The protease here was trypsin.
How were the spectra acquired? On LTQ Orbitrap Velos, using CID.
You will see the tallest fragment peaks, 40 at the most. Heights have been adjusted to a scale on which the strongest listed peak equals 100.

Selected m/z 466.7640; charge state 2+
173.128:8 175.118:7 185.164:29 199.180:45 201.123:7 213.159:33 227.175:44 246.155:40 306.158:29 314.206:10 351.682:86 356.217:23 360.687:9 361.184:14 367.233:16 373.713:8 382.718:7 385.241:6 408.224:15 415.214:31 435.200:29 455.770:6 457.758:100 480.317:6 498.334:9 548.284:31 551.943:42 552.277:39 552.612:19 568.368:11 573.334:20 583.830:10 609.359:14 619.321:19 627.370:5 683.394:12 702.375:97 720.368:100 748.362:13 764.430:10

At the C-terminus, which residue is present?
Arginine [R].

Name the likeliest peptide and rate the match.
VLTALEMR (0.99)

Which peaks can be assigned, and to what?
175.118 y1+
185.164 a2+
213.159 b2+
306.158 y2+
314.206 b3+
351.682 y6-H2O++
360.687 y6++
367.233 b4-H2O+
385.241 b4+
408.224 y7-H2O++
415.214 int(TALE)
435.200 y3+
457.758 precursor-H2O++
480.317 b5-H2O+
548.284 y4+
609.359 b6-H2O+
619.321 y5+
627.370 b6+
720.368 y6+

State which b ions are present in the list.
b2, b3, b4 and b6.

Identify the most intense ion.
m/z 720.368 is identified as y6+, representing the last 6 residues (TALEMR), charge 1+.